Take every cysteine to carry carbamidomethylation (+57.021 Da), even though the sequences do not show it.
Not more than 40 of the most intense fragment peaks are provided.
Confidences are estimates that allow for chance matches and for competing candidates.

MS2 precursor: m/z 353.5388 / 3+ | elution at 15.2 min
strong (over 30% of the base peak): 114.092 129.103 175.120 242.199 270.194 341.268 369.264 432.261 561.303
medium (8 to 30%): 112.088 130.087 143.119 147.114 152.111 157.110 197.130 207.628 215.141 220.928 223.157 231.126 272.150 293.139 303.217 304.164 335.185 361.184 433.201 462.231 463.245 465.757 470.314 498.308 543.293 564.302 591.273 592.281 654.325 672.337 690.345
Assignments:
R-NH3 immonium 112.09
y1-H2O 129.10
y1-NH3 130.09
y1 147.11
y2^2+ 152.11
y3-H2O^2+ 207.63
a2 242.20
b2 270.19
y4-H2O^2+ 272.15
y2 303.22
a3 341.27
b3 369.26
y3 432.26
a4 470.31
b4 498.31
y4-H2O 543.29
y4 561.30
y5-H2O 672.34
y5 690.35
Sequence: RIVEEERK, probability 0.99
Modifications: none
Formula: C44H79N15O15
Theoretical neutral mass: 1057.5880 Da
Precursor error: +6.2 ppm
Explained intensity: 61%
Organism: Bombyx mori
Precursor neutral mass: 1057.595 Da
Order not fixed by the main ion series: R1-I2

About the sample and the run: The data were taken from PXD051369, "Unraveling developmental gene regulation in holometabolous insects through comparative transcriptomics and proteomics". The specimen is from Bombyx mori. Conditions of this sample: material: whole animal; time: egg, freshly laid (white); stage: egg. Digest: trypsin. Recorded with HCD fragmentation (instrument: Orbitrap Exploris 480).